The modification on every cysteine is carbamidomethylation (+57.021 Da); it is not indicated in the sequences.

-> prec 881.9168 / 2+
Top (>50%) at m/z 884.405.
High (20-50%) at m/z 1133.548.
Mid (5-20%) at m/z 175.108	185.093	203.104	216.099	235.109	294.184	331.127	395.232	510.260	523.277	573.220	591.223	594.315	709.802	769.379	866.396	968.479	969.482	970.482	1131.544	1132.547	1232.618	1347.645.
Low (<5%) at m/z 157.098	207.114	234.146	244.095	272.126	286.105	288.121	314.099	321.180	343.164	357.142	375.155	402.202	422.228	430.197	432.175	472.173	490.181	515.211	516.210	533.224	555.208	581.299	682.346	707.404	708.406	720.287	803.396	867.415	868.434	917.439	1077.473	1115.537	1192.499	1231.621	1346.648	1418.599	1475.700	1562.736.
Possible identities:
1. TTSQDVYTCLATTSSK (very high)
Modifications: only the fixed ones
Mass error: +5.6 ppm
Matched intensity: 16%
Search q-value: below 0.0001
Taxon: Bombyx mori
Observed mass: 1761.819 Da
Labelled peaks: a2 at 175.108, b2-H2O at 185.093, b2 at 203.104, y2 at 234.146, b3-H2O at 272.126, y3 at 321.180, y4 at 422.228, b5-H2O at 515.211, y5 at 523.277, b5 at 533.224, y6 at 594.315, y7 at 707.404, y9 at 968.479, y10 at 1131.544

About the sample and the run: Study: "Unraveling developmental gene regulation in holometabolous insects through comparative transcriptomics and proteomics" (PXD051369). Sample origin: Bombyx mori. The sample: material: whole animal; time: egg, freshly laid (white); stage: egg. Cleaved with trypsin. Measured on Orbitrap Exploris 480 (HCD).